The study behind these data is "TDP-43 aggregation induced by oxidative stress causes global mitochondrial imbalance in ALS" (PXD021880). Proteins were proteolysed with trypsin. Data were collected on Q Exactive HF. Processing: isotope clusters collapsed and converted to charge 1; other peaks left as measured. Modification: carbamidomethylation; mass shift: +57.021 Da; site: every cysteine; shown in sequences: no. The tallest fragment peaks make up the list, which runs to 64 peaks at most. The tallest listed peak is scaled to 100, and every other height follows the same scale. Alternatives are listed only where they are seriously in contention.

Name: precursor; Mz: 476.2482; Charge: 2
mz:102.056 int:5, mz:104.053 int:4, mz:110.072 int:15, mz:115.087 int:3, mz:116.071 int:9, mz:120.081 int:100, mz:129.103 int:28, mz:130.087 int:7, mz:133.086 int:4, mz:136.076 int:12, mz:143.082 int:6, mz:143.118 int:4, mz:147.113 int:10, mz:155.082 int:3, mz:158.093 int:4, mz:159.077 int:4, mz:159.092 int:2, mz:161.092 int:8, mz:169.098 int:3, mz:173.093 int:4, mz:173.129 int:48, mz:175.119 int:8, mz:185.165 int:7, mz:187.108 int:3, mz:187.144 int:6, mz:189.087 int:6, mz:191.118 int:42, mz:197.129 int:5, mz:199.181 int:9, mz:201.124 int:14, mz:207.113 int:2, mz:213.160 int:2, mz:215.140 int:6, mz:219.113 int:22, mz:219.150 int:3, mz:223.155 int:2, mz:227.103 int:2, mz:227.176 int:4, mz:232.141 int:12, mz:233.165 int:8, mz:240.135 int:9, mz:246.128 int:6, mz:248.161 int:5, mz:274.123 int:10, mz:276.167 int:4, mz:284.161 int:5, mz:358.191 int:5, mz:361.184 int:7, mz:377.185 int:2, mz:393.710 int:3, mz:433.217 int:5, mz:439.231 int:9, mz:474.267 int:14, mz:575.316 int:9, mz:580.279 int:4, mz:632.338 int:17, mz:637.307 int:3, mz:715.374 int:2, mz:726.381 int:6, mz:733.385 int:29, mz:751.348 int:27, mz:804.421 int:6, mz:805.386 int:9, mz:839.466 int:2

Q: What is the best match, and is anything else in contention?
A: FATGTIEGR 99%

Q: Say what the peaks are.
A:
  120.081 imm F
  191.118 a(2)
  733.385 y(7)
  219.113 b(2)
  632.338 y(6)
  474.267 y(4)
  232.141 y(2)
  575.316 y(5)
  175.119 y(1)
  361.184 y(3)
  215.140 internal TI
  804.421 y(8)
  187.144 internal TI-CO
  102.056 imm E
  358.191 y(7)-H2O++
  197.129 internal TI-H2O
  159.077 internal TG
  173.093 internal AT
  158.093 y(1)-NH3
  393.710 y(8)-H2O++
  155.082 internal AT-H2O
  715.374 y(7)-H2O
  377.185 b(4)